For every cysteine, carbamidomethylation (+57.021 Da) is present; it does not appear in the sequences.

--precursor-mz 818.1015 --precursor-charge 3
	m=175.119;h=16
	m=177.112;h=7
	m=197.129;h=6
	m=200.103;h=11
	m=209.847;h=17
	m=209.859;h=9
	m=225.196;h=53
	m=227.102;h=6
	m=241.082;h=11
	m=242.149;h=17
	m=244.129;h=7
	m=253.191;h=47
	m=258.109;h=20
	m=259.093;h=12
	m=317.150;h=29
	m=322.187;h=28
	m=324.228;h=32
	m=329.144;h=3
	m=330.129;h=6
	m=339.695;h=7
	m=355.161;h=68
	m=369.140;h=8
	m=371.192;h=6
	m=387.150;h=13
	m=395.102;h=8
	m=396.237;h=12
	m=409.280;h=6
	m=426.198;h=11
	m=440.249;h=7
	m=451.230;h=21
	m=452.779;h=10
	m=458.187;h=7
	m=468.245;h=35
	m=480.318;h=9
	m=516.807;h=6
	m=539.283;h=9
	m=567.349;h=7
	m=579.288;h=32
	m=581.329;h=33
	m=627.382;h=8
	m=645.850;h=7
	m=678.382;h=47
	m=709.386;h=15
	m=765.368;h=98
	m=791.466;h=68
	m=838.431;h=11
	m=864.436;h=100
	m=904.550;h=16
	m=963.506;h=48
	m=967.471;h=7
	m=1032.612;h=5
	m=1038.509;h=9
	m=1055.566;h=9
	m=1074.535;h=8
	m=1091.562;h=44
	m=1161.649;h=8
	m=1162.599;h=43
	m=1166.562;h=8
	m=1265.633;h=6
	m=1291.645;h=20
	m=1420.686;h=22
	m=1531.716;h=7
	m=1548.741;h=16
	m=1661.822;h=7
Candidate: [Delta:H(2)C(2)]-LLAPEQILQEEAQVVWQEFR (0.35)
Measured neutral mass: 2451.283 Da
Peak assignments:
	m=175.119;h=16 "y1"
	m=177.112;h=7 "?"
	m=197.129;h=6 "?"
	m=200.103;h=11 "int(AQ)"
	m=209.847;h=17 "?"
	m=209.859;h=9 "?"
	m=225.196;h=53 "a2"
	m=227.102;h=6 "int(PE)"
	m=241.082;h=11 "int(EE-18)"
	m=242.149;h=17 "int(QI)"
	m=244.129;h=7 "?"
	m=253.191;h=47 "b2"
	m=258.109;h=20 "int(EQ)"
	m=259.093;h=12 "int(EE)"
	m=317.150;h=29 "?"
	m=322.187;h=28 "y2"
	m=324.228;h=32 "b3"
	m=329.144;h=3 "int(EAQ)"
	m=330.129;h=6 "int(EEA)"
	m=339.695;h=7 "?"
	m=355.161;h=68 "int(PEQ)"
	m=369.140;h=8 "int(QEE-18)"
	m=371.192;h=6 "int(EQI)"
	m=387.150;h=13 "int(QEE)"
	m=395.102;h=8 "?"
	m=396.237;h=12 "?"
	m=409.280;h=6 "?"
	m=426.198;h=11 "int(APEQ)"
	m=440.249;h=7 "?"
	m=451.230;h=21 "y3"
	m=452.779;h=10 "?"
	m=458.187;h=7 "int(QEEA)"
	m=468.245;h=35 "int(PEQI)"
	m=480.318;h=9 "?"
	m=516.807;h=6 "?"
	m=539.283;h=9 "?"
	m=567.349;h=7 "?"
	m=579.288;h=32 "y4"
	m=581.329;h=33 "int(PEQIL)"
	m=627.382;h=8 "?"
	m=645.850;h=7 "?"
	m=678.382;h=47 "b6"
	m=709.386;h=15 "int(PEQILQ)"
	m=765.368;h=98 "y5"
	m=791.466;h=68 "b7"
	m=838.431;h=11 "?"
	m=864.436;h=100 "y6"
	m=904.550;h=16 "b8"
	m=963.506;h=48 "y7"
	m=967.471;h=7 "?"
	m=1032.612;h=5 "b9"
	m=1038.509;h=9 "?"
	m=1055.566;h=9 "?"
	m=1074.535;h=8 "y8-17"
	m=1091.562;h=44 "y8"
	m=1161.649;h=8 "b10"
	m=1162.599;h=43 "y9"
	m=1166.562;h=8 "?"
	m=1265.633;h=6 "?"
	m=1291.645;h=20 "y10"
	m=1420.686;h=22 "y11"
	m=1531.716;h=7 "y12-17"
	m=1548.741;h=16 "y12"
	m=1661.822;h=7 "y13"

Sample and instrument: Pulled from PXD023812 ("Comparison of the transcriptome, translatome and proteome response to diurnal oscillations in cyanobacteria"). Sample species: Synechocystis sp. PCC 6803 substr. GT-I. Conditions of this sample: strain: PCC 6803 substrain GT-I; material: cells; medium: BG-11; setting: turbidostat photobioreactor, artificial day-night light regime, 7% CO2. Protease for the digest: trypsin. The spectra come from Q Exactive HF, and fragmentation was by HCD.